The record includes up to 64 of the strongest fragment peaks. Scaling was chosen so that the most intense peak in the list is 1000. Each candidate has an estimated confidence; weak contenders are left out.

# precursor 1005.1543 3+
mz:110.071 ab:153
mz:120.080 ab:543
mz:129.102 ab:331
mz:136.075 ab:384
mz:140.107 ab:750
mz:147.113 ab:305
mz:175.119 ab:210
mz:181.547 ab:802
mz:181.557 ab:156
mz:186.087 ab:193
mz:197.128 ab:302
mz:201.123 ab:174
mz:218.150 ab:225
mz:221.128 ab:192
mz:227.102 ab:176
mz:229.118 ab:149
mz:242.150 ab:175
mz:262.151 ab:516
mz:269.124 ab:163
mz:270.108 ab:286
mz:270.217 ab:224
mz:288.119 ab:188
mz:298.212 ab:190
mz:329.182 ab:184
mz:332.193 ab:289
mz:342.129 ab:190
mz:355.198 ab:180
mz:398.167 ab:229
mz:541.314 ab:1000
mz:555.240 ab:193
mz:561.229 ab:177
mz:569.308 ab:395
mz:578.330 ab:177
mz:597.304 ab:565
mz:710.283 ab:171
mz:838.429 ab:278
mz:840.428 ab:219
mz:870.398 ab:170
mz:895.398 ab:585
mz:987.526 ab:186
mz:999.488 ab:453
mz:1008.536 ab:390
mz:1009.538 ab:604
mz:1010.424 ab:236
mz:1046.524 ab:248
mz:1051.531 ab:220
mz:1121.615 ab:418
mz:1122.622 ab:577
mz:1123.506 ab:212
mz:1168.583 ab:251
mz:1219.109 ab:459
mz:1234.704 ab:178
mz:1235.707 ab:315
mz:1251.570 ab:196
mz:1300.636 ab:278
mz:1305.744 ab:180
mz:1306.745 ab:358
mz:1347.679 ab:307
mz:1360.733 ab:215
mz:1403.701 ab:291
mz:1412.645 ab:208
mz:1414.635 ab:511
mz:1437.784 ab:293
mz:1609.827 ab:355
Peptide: unassigned

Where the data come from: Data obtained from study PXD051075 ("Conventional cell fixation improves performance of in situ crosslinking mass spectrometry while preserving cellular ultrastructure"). Organisms in this study: Escherichia coli and Homo sapiens. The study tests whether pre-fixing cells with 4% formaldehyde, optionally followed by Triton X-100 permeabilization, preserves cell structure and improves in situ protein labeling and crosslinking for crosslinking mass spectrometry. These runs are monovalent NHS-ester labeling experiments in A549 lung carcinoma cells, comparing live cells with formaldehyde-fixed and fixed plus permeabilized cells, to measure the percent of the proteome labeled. Recorded for this sample: strain: A549; material: cells; treatment: 4% formaldehyde fixation; dose: 1 mM labeling reagent; time: 30 min labeling; medium: Ham's F-12K with 10% FBS. The peptides result from digestion with trypsin. Fragmentation: HCD; instrument: Orbitrap Eclipse.